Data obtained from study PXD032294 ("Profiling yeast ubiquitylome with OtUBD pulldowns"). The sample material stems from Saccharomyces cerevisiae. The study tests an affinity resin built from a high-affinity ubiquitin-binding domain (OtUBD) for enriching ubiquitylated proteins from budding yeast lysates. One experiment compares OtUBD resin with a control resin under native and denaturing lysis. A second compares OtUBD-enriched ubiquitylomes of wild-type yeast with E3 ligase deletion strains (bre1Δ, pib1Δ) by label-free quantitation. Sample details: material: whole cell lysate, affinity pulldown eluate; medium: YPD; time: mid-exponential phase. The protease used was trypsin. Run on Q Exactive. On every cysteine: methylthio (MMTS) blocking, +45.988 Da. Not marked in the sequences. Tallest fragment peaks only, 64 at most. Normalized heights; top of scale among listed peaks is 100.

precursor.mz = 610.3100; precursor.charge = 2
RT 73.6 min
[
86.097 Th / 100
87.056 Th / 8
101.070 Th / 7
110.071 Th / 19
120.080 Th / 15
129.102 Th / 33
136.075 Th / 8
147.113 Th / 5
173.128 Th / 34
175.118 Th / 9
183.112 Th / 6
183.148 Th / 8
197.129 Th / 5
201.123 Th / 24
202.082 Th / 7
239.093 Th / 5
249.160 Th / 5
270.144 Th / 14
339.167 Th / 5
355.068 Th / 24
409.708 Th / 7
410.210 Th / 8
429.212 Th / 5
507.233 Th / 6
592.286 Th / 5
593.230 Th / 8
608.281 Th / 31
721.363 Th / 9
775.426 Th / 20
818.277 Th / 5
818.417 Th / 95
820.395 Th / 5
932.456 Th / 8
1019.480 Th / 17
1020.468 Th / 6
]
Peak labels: 86.097 (imm L/I); 87.056 (imm N); 173.128 (a2); 175.118 (y1); 183.112 (b2-18); 201.123 (b2); 202.082 (int(SN)); 270.144 (b3-18); 409.708 (y7^2); 410.210 (y7^2 13C); 507.233 (y4); 608.281 (y5); 721.363 (y6); 818.417 (y7); 932.456 (y8)
Peptide call: LSSNPLTNSMR
Confidence in the match: 99%
Lower-ranked matches: none
Chemical formula: C49H86N16O18S | Precursor error: +2.3 ppm | Share of listed intensity explained: 63% | Protein match: ATP-dependent RNA helicase DOB1 (MTR4, P47047) | Position in protein: 835-845 | Organism: Saccharomyces cerevisiae | Precursor neutral mass: 1218.605 Da | Order taken from the database: L1-S2, N8-M10